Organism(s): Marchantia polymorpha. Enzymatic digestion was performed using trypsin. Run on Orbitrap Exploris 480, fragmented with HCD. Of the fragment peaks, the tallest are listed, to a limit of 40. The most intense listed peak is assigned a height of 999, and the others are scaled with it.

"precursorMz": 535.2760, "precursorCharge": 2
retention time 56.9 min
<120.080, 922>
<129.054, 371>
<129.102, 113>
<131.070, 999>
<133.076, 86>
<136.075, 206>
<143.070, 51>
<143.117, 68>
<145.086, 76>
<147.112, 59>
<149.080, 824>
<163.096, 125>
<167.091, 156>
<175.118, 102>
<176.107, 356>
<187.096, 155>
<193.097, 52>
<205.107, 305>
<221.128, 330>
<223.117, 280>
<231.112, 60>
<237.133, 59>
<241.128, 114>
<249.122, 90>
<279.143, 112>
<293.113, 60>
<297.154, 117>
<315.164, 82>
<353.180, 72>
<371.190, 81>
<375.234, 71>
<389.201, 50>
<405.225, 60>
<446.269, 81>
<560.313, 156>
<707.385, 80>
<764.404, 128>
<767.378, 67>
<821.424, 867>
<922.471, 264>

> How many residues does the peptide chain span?
It contains 10 residues.

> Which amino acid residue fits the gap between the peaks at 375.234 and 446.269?
With a residue mass of 71.037, alanine (A) matches the gap of 71.035.

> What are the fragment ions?
120.080 imm. F; 175.118 y1+; 221.128 a2+; 231.112 b2-H2O+; 249.122 b2+; 375.234 y3+; 446.269 y4+; 560.313 y5+; 707.385 y6+; 764.404 y7+; 821.424 y8+; 922.471 y9+

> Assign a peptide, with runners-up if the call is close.
* FTGGFNAVTR - confident, 99%

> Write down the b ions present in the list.
b2.

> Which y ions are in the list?
y1, y3, y4, y5, y6, y7, y8 and y9.

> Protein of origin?
Uncharacterized protein (AXG93_593s1040, A0A176WP54), residues 114 to 123.

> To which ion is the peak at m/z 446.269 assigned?
What appears at m/z 446.269 is y4+, namely the last 4 residues (AVTR), charge 1+.